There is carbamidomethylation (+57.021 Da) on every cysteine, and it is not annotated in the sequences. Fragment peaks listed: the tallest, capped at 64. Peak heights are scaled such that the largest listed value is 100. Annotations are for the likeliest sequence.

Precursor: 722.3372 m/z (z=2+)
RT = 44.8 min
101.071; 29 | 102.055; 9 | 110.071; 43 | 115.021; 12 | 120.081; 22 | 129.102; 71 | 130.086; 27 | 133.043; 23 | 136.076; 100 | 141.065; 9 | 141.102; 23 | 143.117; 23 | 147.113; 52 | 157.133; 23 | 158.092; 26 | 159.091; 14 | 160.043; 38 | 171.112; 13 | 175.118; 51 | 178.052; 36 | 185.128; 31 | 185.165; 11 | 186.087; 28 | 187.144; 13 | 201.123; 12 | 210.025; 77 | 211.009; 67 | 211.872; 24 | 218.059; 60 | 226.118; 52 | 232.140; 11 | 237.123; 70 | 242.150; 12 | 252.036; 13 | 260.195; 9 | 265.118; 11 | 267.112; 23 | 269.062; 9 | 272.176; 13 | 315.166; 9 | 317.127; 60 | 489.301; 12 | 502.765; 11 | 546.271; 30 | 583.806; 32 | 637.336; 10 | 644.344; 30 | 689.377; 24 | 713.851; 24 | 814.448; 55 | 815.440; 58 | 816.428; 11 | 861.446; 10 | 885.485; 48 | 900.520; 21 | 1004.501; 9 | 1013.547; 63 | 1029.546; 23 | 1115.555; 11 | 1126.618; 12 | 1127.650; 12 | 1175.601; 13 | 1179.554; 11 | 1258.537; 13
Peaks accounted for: E immonium (102.06), y1-H2O (129.10), y1-NH3 (130.09), Y immonium (136.08), y1 (147.11), a2 (237.12), b2 (265.12), y5 (489.30), y7 (689.38), y11-CH4SO (1115.56), y11 (1179.55)
Peptide call: TYDEM[Oxidation]VAEGLATK (probable, 90%)
Formula: C61H98N14O24S
Theoretical neutral mass: 1442.6599 Da
Mass error: -0.0 ppm
Backbone bonds with an ion: 4 of 12

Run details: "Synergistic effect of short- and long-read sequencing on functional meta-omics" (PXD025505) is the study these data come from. The study compares short-read, long-read and hybrid metagenomic assemblies for gene and protein prediction. For one human fecal sample from a healthy volunteer, metatranscriptomic and metaproteomic data were used to check the metagenome-based protein predictions. The single metaproteomic run is searched against the predicted protein databases. The sample: organism: human gut metagenome; material: feces; clinical group: healthy; extract: protein fraction from sequential DNA/RNA/protein extraction, in-gel tryptic digest. The protease used was trypsin. Instrument: Q Exactive HF.